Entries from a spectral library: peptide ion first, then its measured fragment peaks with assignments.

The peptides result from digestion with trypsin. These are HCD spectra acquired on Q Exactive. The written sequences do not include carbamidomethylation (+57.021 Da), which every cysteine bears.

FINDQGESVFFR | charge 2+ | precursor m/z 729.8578
101.071  6 "immonium Q"
110.071  8
115.087  8
120.081  100 "immonium F"
129.102  8
147.113  5
158.092  6 "y1-NH3"
175.119  27 "y1"
185.164  19
196.144  9
197.128  9
213.160  5
214.085  8
214.154  8
225.123  5
226.118  19
230.076  14 "int(ND)"
233.165  87 "a2"
261.158  23 "b2"
322.187  8 "y2"
358.136  5 "int(NDQ)"
387.187  6
437.213  6
454.191  8
469.257  14 "y3"
636.308  9
655.359  13 "y5"
656.353  7
773.365  7
784.387  7 "y6"
841.419  26 "y7"
843.416  6
857.372  7
969.482  12 "y8"
970.469  8
1084.498  7 "y9"
1085.496  8 "y9+i"
1181.517  5 "y10-NH3"
1198.552  15 "y10"
1200.523  6
Confidence in the match: 0.99

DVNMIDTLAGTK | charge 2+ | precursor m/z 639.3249
110.071  6
120.080  4
127.086  5
129.101  11 "y1-H2O"
130.086  7 "y1-NH3"
136.075  15
142.086  5
147.112  11 "y1"
159.092  6
169.097  4
170.092  14
187.107  100 "a2"
187.143  8
215.102  33 "b2"
218.095  11 "int(NM-CO)"
229.118  4 "int(ID)"
240.097  6
246.090  10 "int(NM)"
248.159  5 "y2"
258.108  12
305.181  16 "y3"
312.154  6
329.144  40 "b3"
376.217  19 "y4"
419.224  10
423.213  4
460.184  6 "b4"
489.300  6 "y5"
532.307  6
590.346  9 "y6"
687.357  5 "y7-H2O"
705.374  29 "y7"
718.382  5
818.461  24 "y8"
831.468  4
888.498  12
889.485  6
949.495  6 "y9"
1063.535  5 "y10"
1064.525  4
Confidence in the match: 0.99

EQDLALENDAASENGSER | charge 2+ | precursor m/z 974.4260
129.066  17
129.103  11
147.076  9
175.119  15 "y1"
185.129  9 "int(LA)"
201.123  10 "int(DL-CO)"
212.101  7
222.087  9
226.082  8
229.118  13 "int(DL)"
240.097  49 "b2-H2O"
243.133  11 "int(LE)"
244.092  8 "int(QD)"
247.127  7
258.109  16 "b2"
272.087  8
300.155  19 "int(DLA)"
338.097  8
340.152  8
355.123  100 "b3-H2O"
373.135  17 "b3"
411.188  14
440.214  31
446.242  7
448.212  13 "y4"
468.205  26 "b4-H2O"
469.214  10
529.263  7
539.240  17 "b5-H2O"
562.255  19 "y5"
691.299  10 "y6"
778.325  24 "y7"
849.367  26 "y8"
850.358  11
920.400  29 "y9"
1149.459  18 "y11"
1278.505  24 "y12"
1391.588  19 "y13"
1462.628  12 "y14"
1561.110  8
Confidence in the match: 0.99

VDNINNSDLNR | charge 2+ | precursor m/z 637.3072
110.071  8
129.102  39
130.086  8
141.102  8
143.117  8
147.112  14
169.096  16
175.118  32 "y1"
183.112  8
187.106  17 "a2"
189.087  6
200.138  37 "int(NI-CO)"
201.122  6
202.081  12 "int(NS)"
212.066  7
215.102  40 "b2"
228.133  15 "int(NI)"
230.076  26 "int(DN)"
260.196  9
265.117  8
272.135  8 "y2-NH3"
280.129  7
289.160  15 "y2"
329.143  59 "b3"
343.159  7 "int(DNI)"
361.243  7
380.198  6
385.217  7 "y3-NH3"
397.203  7
402.245  43 "y3"
414.232  9
476.280  6
517.270  11 "y4"
524.803  7
604.306  22 "y5"
701.317  8 "y6-NH3"
718.343  40 "y6"
815.358  21 "y7-NH3"
832.387  100 "y7"
945.461  12 "y8"
Confidence in the match: 0.99